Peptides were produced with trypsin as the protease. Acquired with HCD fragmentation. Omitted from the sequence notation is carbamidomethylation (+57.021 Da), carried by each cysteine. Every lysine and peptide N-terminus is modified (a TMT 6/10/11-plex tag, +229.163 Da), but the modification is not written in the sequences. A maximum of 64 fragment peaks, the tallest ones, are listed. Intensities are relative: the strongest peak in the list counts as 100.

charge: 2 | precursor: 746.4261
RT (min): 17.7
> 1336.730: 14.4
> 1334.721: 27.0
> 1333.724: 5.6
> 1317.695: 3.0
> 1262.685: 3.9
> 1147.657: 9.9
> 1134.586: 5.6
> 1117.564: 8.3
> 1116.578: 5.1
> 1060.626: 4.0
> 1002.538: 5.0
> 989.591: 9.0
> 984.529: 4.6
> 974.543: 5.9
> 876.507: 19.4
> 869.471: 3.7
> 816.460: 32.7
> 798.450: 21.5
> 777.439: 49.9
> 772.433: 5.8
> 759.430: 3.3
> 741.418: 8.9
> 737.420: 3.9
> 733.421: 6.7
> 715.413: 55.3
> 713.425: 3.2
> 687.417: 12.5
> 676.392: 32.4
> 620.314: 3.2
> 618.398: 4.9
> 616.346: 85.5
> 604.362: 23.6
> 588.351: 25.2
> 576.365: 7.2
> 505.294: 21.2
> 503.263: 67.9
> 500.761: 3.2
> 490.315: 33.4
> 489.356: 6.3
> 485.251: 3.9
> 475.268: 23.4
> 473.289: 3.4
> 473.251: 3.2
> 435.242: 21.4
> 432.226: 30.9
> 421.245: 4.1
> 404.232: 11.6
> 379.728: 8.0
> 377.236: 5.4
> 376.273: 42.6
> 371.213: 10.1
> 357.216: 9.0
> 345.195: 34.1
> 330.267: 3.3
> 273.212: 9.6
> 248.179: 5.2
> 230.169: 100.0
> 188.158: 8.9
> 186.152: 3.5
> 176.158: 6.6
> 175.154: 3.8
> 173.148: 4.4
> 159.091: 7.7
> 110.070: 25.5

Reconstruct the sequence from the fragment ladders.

The 2+ precursor at m/z 746.4261 corresponds to a neutral mass of 1490.838 Da.

From a start of water plus a proton (19.018), the y ions read from the C-terminal end:
y1 376.273: +357.255 = K(+229.16)
y2 490.315: +114.042 = N
y3 676.392: +186.077 = W
y4 777.439: +101.047 = T
y5 876.507: +99.068 = V
y6 989.591: +113.084 = L/I
y7 1060.626: +71.035 = A
y8 1147.657: +87.031 = S
From the final y ion to the full peptide (MH+): 344.19 = D with the terminal +229.16

b series | from N-terminus | start H+ (1.007):
b1 345.195: +344.188 = D with the terminal +229.16
b2 432.226: +87.031 = S
b3 503.263: +71.037 = A
b4 616.346: +113.083 = L/I
b5 715.413: +99.067 = V
b6 816.460: +101.047 = T
b7 1002.538: +186.078 = W
b8 1116.578: +114.040 = N
Step from the final b ion to the whole peptide (MH+ - H2O): 357.26 = K(+229.16)

The peptide in the match is DSALVTWNK, at 1490.850 Da by calculation. The mass differences alone cannot distinguish L from I.

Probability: 99%
Annotation: {"tag ion": 230.169, "b4": 616.346, "b3": 503.263, "b5": 715.413, "y4": 777.439, "y1": 376.273, "b1": 345.195, "y2": 490.315, "b6": 816.460, "y3": 676.392, "b2": 432.226, "a4": 588.351, "a3": 475.268, "b6-18": 798.450, "y5": 876.507, "a5": 687.417, "a2": 404.232, "y8": 1147.657, "y6": 989.591, "imm. W": 159.091, "a7": 974.543, "b8": 1116.578, "b7": 1002.538, "b7-18": 984.529, "y7": 1060.626, "b3-18": 485.251, "precursor-18^2": 737.420, "y2-17": 473.289, "y4-18": 759.430}